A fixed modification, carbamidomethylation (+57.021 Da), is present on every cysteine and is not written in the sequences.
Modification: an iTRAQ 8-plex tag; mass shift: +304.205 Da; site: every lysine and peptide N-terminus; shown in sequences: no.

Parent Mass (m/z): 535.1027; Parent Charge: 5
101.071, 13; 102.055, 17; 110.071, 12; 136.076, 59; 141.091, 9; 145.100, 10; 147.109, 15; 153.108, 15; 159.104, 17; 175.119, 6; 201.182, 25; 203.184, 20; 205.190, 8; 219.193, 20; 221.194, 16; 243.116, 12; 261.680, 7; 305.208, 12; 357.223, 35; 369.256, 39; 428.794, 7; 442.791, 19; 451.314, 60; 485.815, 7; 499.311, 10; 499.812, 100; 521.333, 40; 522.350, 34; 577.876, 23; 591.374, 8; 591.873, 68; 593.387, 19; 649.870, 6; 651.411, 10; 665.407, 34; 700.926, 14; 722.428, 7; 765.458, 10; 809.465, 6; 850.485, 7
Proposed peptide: KFNALFAQGNYSEAAK [confident]
Calculated mass: 2670.4898 Da; Cleavages seen: 12 of 15
Peaks accounted for:
101.071, 13 "Q immonium"; 102.055, 17 "E immonium"; 110.071, 12 "unassigned"; 136.076, 59 "Y immonium"; 141.091, 9 "unassigned"; 145.100, 10 "unassigned"; 147.109, 15 "unassigned"; 153.108, 15 "unassigned"; 159.104, 17 "unassigned"; 175.119, 6 "unassigned"; 201.182, 25 "unassigned"; 203.184, 20 "unassigned"; 205.190, 8 "unassigned"; 219.193, 20 "unassigned"; 221.194, 16 "unassigned"; 243.116, 12 "unassigned"; 261.680, 7 "y(2) 2+"; 305.208, 12 "tag ion"; 357.223, 35 "unassigned"; 369.256, 39 "b(1) 2+"; 428.794, 7 "unassigned"; 442.791, 19 "b(2) 2+"; 451.314, 60 "y(1)"; 485.815, 7 "unassigned"; 499.311, 10 "unassigned"; 499.812, 100 "b(3) 2+"; 521.333, 40 "unassigned"; 522.350, 34 "y(2)"; 577.876, 23 "unassigned"; 591.374, 8 "unassigned"; 591.873, 68 "b(5) 2+"; 593.387, 19 "y(3)"; 649.870, 6 "unassigned"; 651.411, 10 "unassigned"; 665.407, 34 "b(6) 2+"; 700.926, 14 "b(7) 2+"; 722.428, 7 "y(4)"; 765.458, 10 "unassigned"; 809.465, 6 "y(5)"; 850.485, 7 "b(10) 2+"

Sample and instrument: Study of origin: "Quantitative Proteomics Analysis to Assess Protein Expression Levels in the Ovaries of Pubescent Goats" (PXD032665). organism=Capra hircus. Conditions of this sample: strain: Anhui white goat; material: ovary; itraq mix: prepubertal and pubertal ovaries. The peptides come from proteins digested with trypsin. Measurements were performed with Q Exactive HF as the instrument.